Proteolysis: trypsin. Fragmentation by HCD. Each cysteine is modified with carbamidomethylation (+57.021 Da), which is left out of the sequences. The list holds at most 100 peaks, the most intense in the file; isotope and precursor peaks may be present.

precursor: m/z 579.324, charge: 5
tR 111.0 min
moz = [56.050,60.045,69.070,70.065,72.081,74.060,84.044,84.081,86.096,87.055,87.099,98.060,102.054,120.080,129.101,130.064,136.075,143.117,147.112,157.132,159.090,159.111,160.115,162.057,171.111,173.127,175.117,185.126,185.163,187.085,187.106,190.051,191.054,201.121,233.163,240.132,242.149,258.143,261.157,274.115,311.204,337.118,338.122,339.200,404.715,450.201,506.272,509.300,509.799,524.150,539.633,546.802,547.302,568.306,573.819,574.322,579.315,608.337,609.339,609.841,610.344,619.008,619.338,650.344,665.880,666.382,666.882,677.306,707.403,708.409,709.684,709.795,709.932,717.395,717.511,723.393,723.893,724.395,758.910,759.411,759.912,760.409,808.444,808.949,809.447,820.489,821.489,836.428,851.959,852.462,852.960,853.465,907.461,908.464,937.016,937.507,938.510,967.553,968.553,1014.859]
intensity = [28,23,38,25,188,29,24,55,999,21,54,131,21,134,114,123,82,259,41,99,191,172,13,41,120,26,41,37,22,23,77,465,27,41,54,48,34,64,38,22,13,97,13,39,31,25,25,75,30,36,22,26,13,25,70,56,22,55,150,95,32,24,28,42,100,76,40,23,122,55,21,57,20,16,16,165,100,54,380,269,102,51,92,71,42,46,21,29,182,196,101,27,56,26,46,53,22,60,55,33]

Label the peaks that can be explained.
86.096 imm(L/I), 758.910 y13(2+), 759.411 y13(2+)+i, 143.117 int(IG-CO), 852.462 y15(2+)+i, 159.090 imm(W), 72.081 imm(V), 851.959 y15(2+), 159.111 int(SV-CO), 723.393 y12(2+), 609.339 y10(2+), 171.111 int(IG), 759.912 y13(2+)+2i, 852.960 y15(2+)+2i, 723.893 prec(4+), 665.880 y11(2+), 157.132 int(AI-CO), 609.841 y10(2+)+i, 808.444 y14(2+), 136.075 imm(Y), 187.106 int(SV), 666.382 y11(2+)+i, 509.300 y8(2+), 808.949 y14(2+)+i, 573.819 y9(2+), 258.143 int(GLS), 574.322 y9(2+)+i, 907.461 b8, 84.081 imm(K-NH3), 87.099 imm(L/I)+i, 760.409 y13(2+)+3i, 240.132 int(GLS-H2O), 937.016 y17(2+), 809.447 y14(2+)+2i, 650.344 b6, 201.121 int(LS), 175.117 y1, 666.882 y11(2+)+2i, 185.126 int(AI), 242.149 int(AIG), 610.344 y10(2+)+2i, 509.799 y8(2+)+i, 74.060 imm(T), 836.428 b7, 853.465 y15(2+)+3i, 173.127 int(LS-CO), 908.464 b8+i, 506.272 y13(3+), 568.306 y15(3+), 84.044 imm(E-H2O), 60.045 imm(S), 579.315 prec(5+), 274.115 int(SW), 87.055 imm(N), 102.054 imm(E), 160.115 int(SV-CO)+i

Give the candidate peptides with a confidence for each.
LKGYTSWAIGLSVADLAESIMKNLRR - confident

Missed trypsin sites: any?
The enzyme failed to cut after K2, K22 and R25, giving a count of 3.